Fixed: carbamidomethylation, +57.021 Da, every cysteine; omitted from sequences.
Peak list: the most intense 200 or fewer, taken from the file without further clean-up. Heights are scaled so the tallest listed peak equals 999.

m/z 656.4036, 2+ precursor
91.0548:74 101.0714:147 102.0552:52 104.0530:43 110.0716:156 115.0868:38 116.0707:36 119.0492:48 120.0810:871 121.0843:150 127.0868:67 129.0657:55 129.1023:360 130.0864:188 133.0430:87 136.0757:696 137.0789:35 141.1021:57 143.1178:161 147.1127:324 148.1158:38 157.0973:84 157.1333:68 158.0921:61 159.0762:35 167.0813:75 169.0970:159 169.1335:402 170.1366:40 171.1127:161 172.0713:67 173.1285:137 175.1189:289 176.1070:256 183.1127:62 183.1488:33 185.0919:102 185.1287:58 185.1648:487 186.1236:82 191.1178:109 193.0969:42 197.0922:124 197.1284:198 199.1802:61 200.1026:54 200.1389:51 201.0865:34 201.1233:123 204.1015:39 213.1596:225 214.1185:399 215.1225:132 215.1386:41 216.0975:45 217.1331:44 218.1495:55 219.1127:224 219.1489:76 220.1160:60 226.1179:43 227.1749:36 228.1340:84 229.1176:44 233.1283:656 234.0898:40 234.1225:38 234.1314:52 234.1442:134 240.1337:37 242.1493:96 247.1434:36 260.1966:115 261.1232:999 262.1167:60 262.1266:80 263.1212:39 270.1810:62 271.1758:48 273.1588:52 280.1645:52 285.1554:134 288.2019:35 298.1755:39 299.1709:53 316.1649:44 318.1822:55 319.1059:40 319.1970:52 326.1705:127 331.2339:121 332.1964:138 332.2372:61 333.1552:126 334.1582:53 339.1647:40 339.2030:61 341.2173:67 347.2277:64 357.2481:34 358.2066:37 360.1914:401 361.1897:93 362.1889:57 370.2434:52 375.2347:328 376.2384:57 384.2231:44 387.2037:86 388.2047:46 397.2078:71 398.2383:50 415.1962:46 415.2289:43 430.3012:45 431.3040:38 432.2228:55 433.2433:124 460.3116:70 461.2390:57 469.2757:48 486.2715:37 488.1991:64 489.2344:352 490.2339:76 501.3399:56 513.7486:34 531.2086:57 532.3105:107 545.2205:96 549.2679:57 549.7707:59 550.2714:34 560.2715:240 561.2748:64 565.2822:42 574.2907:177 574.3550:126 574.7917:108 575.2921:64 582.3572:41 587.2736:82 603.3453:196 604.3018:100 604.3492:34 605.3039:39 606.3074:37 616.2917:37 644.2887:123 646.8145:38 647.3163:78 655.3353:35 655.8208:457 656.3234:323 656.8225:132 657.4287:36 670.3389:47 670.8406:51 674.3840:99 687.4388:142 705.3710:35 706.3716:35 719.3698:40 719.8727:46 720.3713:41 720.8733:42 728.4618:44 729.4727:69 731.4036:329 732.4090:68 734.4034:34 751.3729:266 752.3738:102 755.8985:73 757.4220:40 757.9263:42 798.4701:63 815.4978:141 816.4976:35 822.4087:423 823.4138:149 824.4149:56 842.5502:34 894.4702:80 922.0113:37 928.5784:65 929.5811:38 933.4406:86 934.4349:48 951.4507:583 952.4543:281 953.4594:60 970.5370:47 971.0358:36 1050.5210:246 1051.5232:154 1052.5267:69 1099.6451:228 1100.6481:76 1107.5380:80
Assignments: 147.1127: y1, 234.1442: y2, 347.2277: y3, 460.3116: y4, 574.3550: y5, 687.4388: y6, 815.4978: y7, 928.5784: y8, 1099.6451: y10, 213.1596: b2, 270.1810: b3, 384.2231: b4, 129.1023: y1-H2O, 130.0864: y1-NH3, 798.4701: y7-NH3, 185.1648: a2, 101.0714: imm Q, 148.1158: y1 iso1, 816.4976: y7 iso1, 929.5811: y8 iso1, 1100.6481: y10 iso1
What it could be:
1. VLGNLQLNLLSK (90%)
Modifications: none
Elemental formula: C59H106N16O17
Calculated mass: 1310.7922 Da
Precursor mass error: +0.4 ppm
Bond coverage: 10 of 11
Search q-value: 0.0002
Protein match: Exocyst complex component 7 (exoc7, A0A8C4EU27)

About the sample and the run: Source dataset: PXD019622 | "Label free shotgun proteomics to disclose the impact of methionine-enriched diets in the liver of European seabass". Sample source (organism): Dicentrarchus labrax. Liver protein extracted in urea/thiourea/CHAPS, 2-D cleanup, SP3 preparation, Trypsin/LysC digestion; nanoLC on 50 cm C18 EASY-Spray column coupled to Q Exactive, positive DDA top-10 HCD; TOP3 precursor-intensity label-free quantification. Conditions of this sample: material: liver; time: 85 days of feeding. Cleaved with trypsin. The experiment used Q Exactive as its mass spectrometer.